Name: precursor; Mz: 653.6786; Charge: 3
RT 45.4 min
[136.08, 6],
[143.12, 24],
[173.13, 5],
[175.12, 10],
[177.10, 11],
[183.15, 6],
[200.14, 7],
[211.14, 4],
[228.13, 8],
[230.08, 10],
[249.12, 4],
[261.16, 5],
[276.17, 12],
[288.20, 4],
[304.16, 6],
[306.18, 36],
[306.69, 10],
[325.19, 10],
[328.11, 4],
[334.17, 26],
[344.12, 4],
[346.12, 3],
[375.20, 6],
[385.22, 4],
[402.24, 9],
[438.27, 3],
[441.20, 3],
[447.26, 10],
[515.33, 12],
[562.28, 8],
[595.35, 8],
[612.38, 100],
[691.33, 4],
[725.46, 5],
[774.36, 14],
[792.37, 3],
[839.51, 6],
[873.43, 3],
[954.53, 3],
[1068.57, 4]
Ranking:
1. [+57.0215]-LYIDETVNDNIPLNLR - moderate
Peak identities: y1 (175.12), y2 (288.20), y3 (402.24), y4 (515.33), y5 (612.38), y5++ (306.69), y6 (725.46), y7 (839.51), y8 (954.53), y9 (1068.57), b2 (334.17), b3 (447.26), b4 (562.28), b5 (691.33), b6 (792.37), y3-NH3 (385.22), y5-NH3 (595.35), b6-H2O (774.36), b7-H2O (873.43), a1 (143.12), a2 (306.18), int IP-CO (183.15), int NI-CO (200.14), int IP (211.14), int NI (228.13), int ND (230.08), int NIP (325.19), int DET-H2O (328.11), int NDN (344.12), int DET (346.12), int NIPL (438.27), Y immonium (136.08)

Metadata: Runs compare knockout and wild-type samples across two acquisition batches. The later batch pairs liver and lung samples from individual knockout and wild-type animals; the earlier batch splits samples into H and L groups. The sample was digested using trypsin. Fragmentation by HCD.